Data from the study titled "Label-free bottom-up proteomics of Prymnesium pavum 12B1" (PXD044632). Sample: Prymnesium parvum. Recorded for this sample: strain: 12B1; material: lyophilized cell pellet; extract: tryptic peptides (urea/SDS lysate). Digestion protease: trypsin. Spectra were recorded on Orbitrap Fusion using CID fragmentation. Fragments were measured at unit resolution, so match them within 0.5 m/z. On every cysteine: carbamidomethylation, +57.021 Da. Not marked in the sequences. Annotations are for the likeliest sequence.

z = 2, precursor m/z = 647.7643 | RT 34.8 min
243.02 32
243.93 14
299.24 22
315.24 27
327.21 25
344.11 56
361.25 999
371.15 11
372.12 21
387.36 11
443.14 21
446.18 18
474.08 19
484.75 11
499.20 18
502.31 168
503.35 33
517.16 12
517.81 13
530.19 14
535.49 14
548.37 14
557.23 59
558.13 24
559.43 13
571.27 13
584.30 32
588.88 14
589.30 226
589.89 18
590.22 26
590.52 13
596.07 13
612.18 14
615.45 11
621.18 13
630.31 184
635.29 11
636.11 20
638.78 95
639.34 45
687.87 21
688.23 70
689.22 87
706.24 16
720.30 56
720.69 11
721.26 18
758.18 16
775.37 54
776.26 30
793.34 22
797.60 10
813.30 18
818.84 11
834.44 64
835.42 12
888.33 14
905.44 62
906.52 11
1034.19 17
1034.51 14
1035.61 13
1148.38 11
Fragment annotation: 502.31 -> y4; 589.30 -> y5 +S; 720.30 -> y6 +M; 834.44 -> y7 +N; 905.44 -> y8 +A; 793.34 -> b7; 243.02 -> b2-H2O; 372.12 -> b3-H2O; 443.14 -> b4-H2O; 557.23 -> b5-H2O; 688.23 -> b6-H2O; 689.22 -> b6-NH3; 775.37 -> b7-H2O; 638.78 -> precursor-H2O^2; 503.35 -> y4 13C; 835.42 -> y7 13C; 906.52 -> y8 13C
What it could be:
1. EMEANMSPEEK | 99%
Molecular formula: C51H83N13O22S2; Precursor mass error: -5.9 ppm; Backbone bonds with an ion: 5 of 10; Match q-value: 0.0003; Taxon: Prymnesium parvum; Precursor neutral mass: 1293.514 Da; Residues the ladder does not order: E1-E3, P8-K11